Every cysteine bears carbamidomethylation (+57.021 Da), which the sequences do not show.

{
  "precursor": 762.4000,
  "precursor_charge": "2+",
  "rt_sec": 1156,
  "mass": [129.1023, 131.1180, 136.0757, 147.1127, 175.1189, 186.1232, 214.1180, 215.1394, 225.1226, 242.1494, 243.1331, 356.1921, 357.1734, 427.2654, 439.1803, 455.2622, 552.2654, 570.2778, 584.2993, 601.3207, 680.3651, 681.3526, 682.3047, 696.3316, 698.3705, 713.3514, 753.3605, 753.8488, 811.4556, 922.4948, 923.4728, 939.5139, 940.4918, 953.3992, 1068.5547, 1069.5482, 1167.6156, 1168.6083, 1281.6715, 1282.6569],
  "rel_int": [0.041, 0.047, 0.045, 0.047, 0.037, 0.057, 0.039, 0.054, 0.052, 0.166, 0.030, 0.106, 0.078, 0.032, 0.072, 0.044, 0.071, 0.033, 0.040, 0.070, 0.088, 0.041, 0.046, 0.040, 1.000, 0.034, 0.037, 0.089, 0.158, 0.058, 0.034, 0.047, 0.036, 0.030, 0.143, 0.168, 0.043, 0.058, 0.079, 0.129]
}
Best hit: LQNVEQ(deam)LPPDEIK
Est. probability: 0.90
Close rivals: LQN(deam)VEQLPPDEIK (0.10)
Same sequence; the site is what is uncertain.
Calculated mass: 1522.7879 Da; Precursor error: -1.6 ppm; From protein: Nuclear pore complex protein Nup205 (NUP205, Q92621); Residues: 1840-1852; Species: Homo sapiens; Measured neutral mass: 1522.785 Da; Residues the ladder does not order: L1-Q2, P9-I12
Ions assigned under the best match:
y1-H2O 129.1023
y1 147.1127
internal NV-CO 186.1232
internal NV 214.1180
internal Q(deam)L-CO 215.1394
b2-NH3 225.1226
b2 242.1494
internal Q(deam)L 243.1331
b3 356.1921
a4 427.2654
internal PPDE 439.1803
b4 455.2622
internal PPDEI 552.2654
b5 584.2993
y5 601.3207
y6-H2O 680.3651
y6-NH3 681.3526
b6-NH3 696.3316
y6 698.3705
b6 713.3514
y7 811.4556
y8-H2O 922.4948
b8 923.4728
y8 940.4918
y9 1069.5482
y10 1168.6083
y11 1282.6569

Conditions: This one is from Homo sapiens. Sample details: run type: fraction series; strain: HEK293; material: cells; fraction: 06. Digestion: trypsin. Fragmentation = HCD.